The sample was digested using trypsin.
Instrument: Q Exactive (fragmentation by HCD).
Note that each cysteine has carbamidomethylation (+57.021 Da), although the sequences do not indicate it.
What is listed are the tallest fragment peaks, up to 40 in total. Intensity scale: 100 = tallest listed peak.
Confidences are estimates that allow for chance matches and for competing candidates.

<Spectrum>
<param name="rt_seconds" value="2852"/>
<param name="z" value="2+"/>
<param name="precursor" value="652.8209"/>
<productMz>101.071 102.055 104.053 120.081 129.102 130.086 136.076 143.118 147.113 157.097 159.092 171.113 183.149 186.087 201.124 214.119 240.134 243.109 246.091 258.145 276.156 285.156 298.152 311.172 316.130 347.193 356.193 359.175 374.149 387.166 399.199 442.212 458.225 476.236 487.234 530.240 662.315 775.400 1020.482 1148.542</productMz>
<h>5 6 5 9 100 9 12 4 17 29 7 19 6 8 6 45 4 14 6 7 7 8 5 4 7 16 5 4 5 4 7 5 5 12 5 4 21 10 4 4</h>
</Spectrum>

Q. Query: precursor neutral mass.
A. 1303.627 Da, where the mass equals 2 times (m/z − 1.00728).

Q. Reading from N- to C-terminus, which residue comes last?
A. K, that is, lysine.

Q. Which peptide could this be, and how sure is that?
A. (carb)-IGANMIWEAEK, probability 90%

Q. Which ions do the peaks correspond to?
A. 102.055 is imm(E), 104.053 is imm(M), 129.102 is a1, 130.086 is y1-NH3, 147.113 is y1, 157.097 is b1, 159.092 is imm(W), 186.087 is AN internal, 214.119 is b2, 243.109 is GAN internal, 246.091 is NM internal, 258.145 is y2-H2O, 276.156 is y2, 285.156 is b3, 316.130 is WE internal, 347.193 is y3, 359.175 is NMI internal, 374.149 is GANM internal, 387.166 is WEA internal, 399.199 is b4, 458.225 is y4-H2O, 476.236 is y4, 530.240 is b5, 662.315 is y5, 775.400 is y6, 1020.482 is y8, 1148.542 is y10

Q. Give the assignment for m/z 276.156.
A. m/z 276.156 is due to y2, that is, the last 2 residues (EK), charge 1+.